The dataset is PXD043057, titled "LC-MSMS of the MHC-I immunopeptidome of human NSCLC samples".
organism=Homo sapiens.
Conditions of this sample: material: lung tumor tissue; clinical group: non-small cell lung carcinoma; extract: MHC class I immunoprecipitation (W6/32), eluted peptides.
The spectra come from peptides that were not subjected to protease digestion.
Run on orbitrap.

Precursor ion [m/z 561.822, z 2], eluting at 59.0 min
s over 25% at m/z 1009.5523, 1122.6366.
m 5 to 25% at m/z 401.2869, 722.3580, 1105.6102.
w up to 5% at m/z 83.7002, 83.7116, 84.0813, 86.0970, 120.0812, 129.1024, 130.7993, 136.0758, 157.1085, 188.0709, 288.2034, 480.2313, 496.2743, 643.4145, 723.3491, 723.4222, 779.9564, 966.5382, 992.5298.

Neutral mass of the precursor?
Using (m/z − 1.00728) × 2, the mass is 1121.629 Da.

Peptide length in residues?
Number of residues: 9.

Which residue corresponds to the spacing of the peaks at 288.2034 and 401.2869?
Peak-to-peak difference 113.0835; matches leucine or isoleucine (L/I), residue mass 113.0841.

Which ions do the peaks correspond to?
86.0970 is immonium L/I, 288.2034 is y2, 401.2869 is y3, 480.2313 is b4, 496.2743 is b8^2, 643.4145 is y5, 722.3580 is b6, 966.5382 is y8, 1122.6366 is precursor

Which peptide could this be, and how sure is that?
RHADLEIRL (prob. 0.99)

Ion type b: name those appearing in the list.
b4, b6 and b8.

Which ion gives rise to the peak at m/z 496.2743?
It is b8^2 at m/z 496.2743: the first 8 residues (RHADLEIR), charge 2+.

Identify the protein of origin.
Major vault protein (MVP, Q14764), residues 84 to 92.